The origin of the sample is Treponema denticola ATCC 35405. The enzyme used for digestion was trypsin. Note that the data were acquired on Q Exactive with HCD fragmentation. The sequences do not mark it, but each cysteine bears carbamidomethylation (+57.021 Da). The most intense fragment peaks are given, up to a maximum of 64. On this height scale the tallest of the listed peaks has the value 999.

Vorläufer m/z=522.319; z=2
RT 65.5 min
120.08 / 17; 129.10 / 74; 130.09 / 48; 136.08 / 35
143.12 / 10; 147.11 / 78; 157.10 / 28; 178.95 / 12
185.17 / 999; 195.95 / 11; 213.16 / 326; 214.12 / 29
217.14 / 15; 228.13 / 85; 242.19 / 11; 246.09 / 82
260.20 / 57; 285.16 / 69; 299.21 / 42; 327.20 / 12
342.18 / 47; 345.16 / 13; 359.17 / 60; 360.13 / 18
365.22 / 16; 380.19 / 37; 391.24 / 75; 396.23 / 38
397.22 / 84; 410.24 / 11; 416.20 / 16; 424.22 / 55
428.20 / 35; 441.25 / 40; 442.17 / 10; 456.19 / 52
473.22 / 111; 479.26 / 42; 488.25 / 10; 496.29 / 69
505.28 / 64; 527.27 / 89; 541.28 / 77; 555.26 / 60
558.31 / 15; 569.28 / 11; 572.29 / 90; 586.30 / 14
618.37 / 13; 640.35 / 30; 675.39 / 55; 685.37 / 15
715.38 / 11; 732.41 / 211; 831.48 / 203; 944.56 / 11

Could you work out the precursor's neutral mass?
1042.623 Da; that is (m/z − 1.00728) times 2.

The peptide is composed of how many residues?
A total of 10 residues.

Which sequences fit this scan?
VIVGGLNMIK (99%)

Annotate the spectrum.
y1-H2O at 129.10, y1-NH3 at 130.09, y1 at 147.11, internal VG at 157.10, a2 at 185.17, b2 at 213.16, internal VGG at 214.12, internal LN at 228.13, y2-H2O at 242.19, internal NM at 246.09, y2 at 260.20, internal GLN at 285.16, internal IVGG at 327.20, internal GGLN at 342.18, internal LNM at 359.17, y3 at 391.24, internal GLNM at 416.20, y4-NH3 at 488.25, y4 at 505.28, y5 at 618.37, y6 at 675.39, y7-NH3 at 715.38, y7 at 732.41, y8 at 831.48, y9 at 944.56